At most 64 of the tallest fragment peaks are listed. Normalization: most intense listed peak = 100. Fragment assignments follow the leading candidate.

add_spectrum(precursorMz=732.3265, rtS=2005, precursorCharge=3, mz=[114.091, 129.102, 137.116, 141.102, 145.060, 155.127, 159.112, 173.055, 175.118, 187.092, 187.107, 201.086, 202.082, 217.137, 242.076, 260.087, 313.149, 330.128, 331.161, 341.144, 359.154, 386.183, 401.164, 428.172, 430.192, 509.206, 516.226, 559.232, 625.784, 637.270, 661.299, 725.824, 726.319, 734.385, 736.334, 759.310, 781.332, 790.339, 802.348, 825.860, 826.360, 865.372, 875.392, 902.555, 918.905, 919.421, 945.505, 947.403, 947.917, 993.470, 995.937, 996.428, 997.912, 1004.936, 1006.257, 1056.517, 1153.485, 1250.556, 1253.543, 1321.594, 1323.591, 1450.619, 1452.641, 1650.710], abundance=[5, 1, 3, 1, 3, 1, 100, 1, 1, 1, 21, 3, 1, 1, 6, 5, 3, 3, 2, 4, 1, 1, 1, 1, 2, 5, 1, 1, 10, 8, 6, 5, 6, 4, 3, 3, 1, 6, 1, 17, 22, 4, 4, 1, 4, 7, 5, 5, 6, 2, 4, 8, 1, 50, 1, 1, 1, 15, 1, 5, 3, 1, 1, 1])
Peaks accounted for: 175.118 (y_1 +R), 509.206 (y_4 +SSC(cam)), 637.270 (y_5 +Q), 736.334 (y_6 +V), 865.372 (y_7 +E), 993.470 (y_8 +K), 1153.485 (y_9 +C(cam)), 1250.556 (y_10 +P), 625.784 (y_10 2+), 1321.594 (y_11 +A), 661.299 (y_11 2+), 1450.619 (y_12 +E), 725.824 (y_12 2+), 790.339 (y_13 2+ +E), 1650.710 (y_14 +A), 825.860 (y_14 2+), 875.392 (y_15 2+ +V), 918.905 (y_16 2+ +S), 947.403 (y_17 2+ +G), 1004.936 (y_18 2+ +N(deam)), 187.107 (b_2 +SV), 359.154 (b_4 +N(deam)G), 781.332 (y_13-H2O 2+), 995.937 (y_18-H2O 2+), 996.428 (y_18-NH3 2+), 341.144 (b_4-H2O), 428.172 (b_5-H2O), 159.112 (a_2), 331.161 (a_4), 726.319 (prec-H2O 3+), 145.060 (internal-GS), 173.055 (internal-N(deam)G), 201.086 (internal-AE), 242.076 (internal-N(deam)GS-H2O), 260.087 (internal-N(deam)GS), 330.128 (internal-AEE), 386.183 (internal-PC(cam)K), 401.164 (internal-AEEA), 826.360 (y_14 2+ isotope)
Proposed peptide: SVN(deam)GSVAEEAPC(cam)KEVQSSC(cam)R
ID confidence: 0.99
Not ruled out: nothing close
Modified residues: deamidation on N3, carbamidomethylation on C12 and carbamidomethylation on C19 | Formula: C86H143N27O36S2 | Theoretical neutral mass: 2193.9630 Da | Neutral mass: 2193.958 Da | Stretches of unproven order: S1-V2, S17-C19

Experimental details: Derived from Homo sapiens. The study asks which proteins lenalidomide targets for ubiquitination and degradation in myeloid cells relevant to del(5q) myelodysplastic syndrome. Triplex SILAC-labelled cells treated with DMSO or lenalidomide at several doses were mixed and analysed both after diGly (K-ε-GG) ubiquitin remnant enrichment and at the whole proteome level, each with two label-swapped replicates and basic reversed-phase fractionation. The sample: extract: whole proteome; method: triplex SILAC (light/medium/heavy), basic reversed-phase fractionation, Q Exactive; silac mix: light lenalidomide 1 uM, medium lenalidomide 10 uM, heavy DMSO; fraction: 07. The protease here was trypsin. Frag. method: HCD.